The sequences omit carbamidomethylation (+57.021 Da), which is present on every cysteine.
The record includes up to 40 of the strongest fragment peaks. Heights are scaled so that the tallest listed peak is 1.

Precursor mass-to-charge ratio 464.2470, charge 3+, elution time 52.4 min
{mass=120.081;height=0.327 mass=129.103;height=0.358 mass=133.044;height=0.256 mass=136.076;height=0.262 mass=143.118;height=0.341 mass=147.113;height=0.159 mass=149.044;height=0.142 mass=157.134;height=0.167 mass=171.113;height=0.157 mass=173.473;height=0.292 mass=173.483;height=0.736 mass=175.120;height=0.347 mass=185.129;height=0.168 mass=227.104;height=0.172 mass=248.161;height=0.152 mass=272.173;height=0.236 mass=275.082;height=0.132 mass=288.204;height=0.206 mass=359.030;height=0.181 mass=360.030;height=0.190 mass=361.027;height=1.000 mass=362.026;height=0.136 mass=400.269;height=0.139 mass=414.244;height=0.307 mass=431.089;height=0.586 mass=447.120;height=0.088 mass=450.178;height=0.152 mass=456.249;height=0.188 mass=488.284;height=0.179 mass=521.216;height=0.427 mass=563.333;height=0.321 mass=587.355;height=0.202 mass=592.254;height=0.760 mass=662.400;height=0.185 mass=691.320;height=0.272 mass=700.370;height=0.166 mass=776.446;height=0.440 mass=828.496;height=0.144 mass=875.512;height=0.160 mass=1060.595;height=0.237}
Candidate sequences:
1. VACGGAVNVYKPR [high, 99%]
Molecular formula: C60H99N19O17S; Calculated mass: 1389.7187 Da; Precursor mass error: +0.3 ppm; Protein's organism: Nitratidesulfovibrio vulgaris
Annotated peaks: 133.044 [C(cam) immonium], 136.076 [Y immonium], 143.118 [a2], 171.113 [b2], 175.120 [y1], 272.173 [y2], 275.082 [int(CGG)], 400.269 [y3], 563.333 [y4], 662.400 [y5], 776.446 [y6], 875.512 [y7], 1060.595 [y10]

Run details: The biological source of the sample is Nitratidesulfovibrio vulgaris str. Hildenborough. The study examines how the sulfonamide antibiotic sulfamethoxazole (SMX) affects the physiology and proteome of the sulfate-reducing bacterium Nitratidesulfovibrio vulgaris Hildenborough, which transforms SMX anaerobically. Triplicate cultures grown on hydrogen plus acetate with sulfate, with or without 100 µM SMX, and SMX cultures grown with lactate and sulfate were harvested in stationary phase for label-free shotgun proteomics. The sample: strain: Hildenborough DSM 644; material: whole cell pellet; treatment: no sulfamethoxazole; dose: 0 µM; medium: hydrogen, acetate, sulfate; time: day 31, late stationary phase; extract: tryptic digest of crude extract. Proteins were cut into peptides with trypsin. These are HCD spectra acquired on Orbitrap Fusion.